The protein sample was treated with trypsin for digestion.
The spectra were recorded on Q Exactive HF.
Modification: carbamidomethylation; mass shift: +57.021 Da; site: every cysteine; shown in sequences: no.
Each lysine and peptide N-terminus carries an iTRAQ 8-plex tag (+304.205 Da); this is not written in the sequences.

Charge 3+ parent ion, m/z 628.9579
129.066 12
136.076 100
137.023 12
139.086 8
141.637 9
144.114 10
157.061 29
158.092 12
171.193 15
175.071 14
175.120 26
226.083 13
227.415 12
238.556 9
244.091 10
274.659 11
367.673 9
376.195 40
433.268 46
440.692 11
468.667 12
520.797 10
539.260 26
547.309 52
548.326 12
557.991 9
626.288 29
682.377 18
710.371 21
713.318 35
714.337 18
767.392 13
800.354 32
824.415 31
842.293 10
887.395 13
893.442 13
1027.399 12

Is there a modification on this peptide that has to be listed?
No, none to report.

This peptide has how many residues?
A total of 17 residues.

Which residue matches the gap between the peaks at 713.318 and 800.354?
Observed difference: 87.036. Matching residue: serine (S). Residue mass: 87.032.

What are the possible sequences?
1) QGGYGGSSSSSSYGSGR - 0.99

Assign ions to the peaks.
136.08 imm. Y | 547.31 b3+ | 433.27 b1+ | 376.20 y4+ | 713.32 y7+ | 800.35 y8+ | 824.42 b6+ | 626.29 y6+ | 157.06 internal-SS-H2O | 175.12 y1+ | 539.26 y5+ | 710.37 b4+ | 682.38 a4+ | 175.07 internal-SS | 767.39 b5+ | 887.40 y9+ | 893.44 b7-H2O+ | 158.09 y1-NH3+

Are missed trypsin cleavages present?
No missed cleavages.